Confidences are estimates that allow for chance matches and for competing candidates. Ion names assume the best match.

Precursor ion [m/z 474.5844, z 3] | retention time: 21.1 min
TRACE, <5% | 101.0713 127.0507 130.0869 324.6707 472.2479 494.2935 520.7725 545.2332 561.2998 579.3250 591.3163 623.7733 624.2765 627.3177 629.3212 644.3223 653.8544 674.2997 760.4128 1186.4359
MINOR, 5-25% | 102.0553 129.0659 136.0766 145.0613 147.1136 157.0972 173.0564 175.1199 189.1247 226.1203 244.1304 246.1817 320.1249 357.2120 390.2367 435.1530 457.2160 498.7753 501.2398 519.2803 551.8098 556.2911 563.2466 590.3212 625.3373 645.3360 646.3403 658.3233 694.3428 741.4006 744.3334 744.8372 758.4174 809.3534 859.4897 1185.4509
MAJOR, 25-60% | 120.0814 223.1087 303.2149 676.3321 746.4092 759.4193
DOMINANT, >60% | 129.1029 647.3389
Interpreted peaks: y1 (147.1136), y2 (246.1817), y4 (390.2367), y5 (519.2803), y6 (590.3212), y7 (647.3389), y8 (746.4092), y9 (859.4897), y10(2+) (494.2935), y11(2+) (551.8098), y12(2+) (625.3373), y13(2+) (653.8544), b2 (173.0564), b3 (320.1249), b4 (435.1530), b5 (563.2466), b6 (676.3321), y1-18 (129.1029), y1-17 (130.0869), y7-18 (629.3212), y13-17(2+) (645.3360), b5-18 (545.2332), b6-18 (658.3233), a2 (145.0613), int. GA-28 (101.0713), int. GA (129.0659), int. VG (157.0972), int. DK (244.1304), int. DKI (357.2120), Imm-E (102.0553), Imm-F (120.0814)
Shortlist:
* DGFDKIVGAESGVK, very strong, 99%
Chemical formula: C62H100N16O22; Calculated mass: 1420.7198 Da; Mass error: +8.1 ppm; Bond coverage: 12 of 13; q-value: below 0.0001; Protein match: D-ribose-binding protein (DEACI_0955, A0A8S0W7J6); Protein's organism: Acididesulfobacillus acetoxydans; Precursor neutral mass: 1420.731 Da

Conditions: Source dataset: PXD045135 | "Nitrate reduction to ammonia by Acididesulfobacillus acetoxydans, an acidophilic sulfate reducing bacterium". Source organism: Acididesulfobacillus acetoxydans. Experimental condition: strain: DSM 29876; material: cells; medium: anoxic basal medium with glycerol and yeast extract; time: mid-exponential phase; treatment: nitrate as electron acceptor (20 mM nitrate). The protease here was trypsin. Data were collected with HCD fragmentation on Orbitrap Exploris 480.